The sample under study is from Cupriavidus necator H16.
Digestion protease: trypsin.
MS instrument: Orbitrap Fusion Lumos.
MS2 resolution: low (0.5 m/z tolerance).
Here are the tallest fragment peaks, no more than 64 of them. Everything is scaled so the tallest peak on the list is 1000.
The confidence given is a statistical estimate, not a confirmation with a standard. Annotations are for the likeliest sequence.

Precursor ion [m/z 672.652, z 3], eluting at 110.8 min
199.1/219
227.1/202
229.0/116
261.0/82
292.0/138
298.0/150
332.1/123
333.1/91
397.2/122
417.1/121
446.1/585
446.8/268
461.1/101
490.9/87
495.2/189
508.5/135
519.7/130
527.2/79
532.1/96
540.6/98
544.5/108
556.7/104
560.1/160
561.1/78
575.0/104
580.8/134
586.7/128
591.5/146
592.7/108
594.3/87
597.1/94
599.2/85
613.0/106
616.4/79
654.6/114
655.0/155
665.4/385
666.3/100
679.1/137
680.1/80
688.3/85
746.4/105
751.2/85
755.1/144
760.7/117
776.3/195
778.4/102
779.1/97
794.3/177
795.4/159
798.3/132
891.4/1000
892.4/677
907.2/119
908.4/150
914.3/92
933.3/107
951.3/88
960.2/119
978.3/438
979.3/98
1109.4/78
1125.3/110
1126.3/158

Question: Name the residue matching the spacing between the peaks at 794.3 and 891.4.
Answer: The gap amounts to 97.1; the matching residue is proline (P) at residue mass 97.1.

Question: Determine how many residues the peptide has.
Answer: 18 residues long.

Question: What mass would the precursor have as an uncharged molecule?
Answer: 2014.934 Da [(m/z − 1.00728) × 3].

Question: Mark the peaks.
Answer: {"332.1": "y3+", "417.1": "b4+", "446.1": "y8++", "495.2": "y4+", "519.7": "y9++", "594.3": "y5+", "665.4": "y6+", "666.3": "y6+ 13C", "679.1": "b6+", "680.1": "b6+ 13C", "776.3": "y7-H2O+", "778.4": "b7+", "794.3": "y7+", "891.4": "y8+", "892.4": "y8+ 13C", "907.2": "b8+ or b16++", "978.3": "b9+", "979.3": "b9+ 13C", "1109.4": "y10+", "1125.3": "b10+"}

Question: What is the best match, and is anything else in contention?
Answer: GPDM[Oxidation]FDVEAFPEAVYKGK - high, 99%

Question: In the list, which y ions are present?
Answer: y3, y4, y5, y6, y7, y8, y9 and y10.